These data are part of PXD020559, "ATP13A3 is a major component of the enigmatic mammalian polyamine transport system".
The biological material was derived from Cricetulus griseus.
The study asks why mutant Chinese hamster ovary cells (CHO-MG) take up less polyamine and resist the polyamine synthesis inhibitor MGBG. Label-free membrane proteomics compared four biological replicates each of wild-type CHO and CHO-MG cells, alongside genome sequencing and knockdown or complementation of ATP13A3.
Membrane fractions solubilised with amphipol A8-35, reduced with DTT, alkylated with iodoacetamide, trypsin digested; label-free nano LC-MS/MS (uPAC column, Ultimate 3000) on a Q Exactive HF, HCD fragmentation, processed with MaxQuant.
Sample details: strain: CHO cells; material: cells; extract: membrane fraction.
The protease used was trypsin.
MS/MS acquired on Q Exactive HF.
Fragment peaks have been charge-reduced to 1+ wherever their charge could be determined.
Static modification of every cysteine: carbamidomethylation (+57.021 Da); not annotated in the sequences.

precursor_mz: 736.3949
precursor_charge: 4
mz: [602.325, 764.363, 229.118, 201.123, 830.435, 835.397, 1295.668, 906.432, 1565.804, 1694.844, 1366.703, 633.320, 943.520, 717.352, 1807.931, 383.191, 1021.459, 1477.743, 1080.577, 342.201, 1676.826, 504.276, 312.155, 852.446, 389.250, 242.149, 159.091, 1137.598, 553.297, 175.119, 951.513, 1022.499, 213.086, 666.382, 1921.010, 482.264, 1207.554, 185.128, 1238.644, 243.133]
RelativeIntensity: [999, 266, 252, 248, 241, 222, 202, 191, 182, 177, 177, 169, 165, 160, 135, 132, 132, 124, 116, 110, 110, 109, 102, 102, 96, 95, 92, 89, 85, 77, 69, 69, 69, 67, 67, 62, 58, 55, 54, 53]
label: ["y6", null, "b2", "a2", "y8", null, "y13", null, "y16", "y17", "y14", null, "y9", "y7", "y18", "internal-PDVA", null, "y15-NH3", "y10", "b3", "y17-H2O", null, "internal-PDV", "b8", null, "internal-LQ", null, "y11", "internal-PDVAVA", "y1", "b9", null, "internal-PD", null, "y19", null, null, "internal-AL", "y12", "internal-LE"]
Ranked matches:
* DLLQPDVAVALLEAQAGTGHIIDPATSAR (prob. 0.98)
Formula: C128H212N36O43
Calculated mass: 2941.5509 Da
Share of listed intensity explained: 74%
Backbone bonds with an ion: 18 of 28
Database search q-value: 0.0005
Observed mass: 2941.550 Da
Order not fixed by the main ion series: D1-L2, Q4-A8, A14-Q15, P24-A28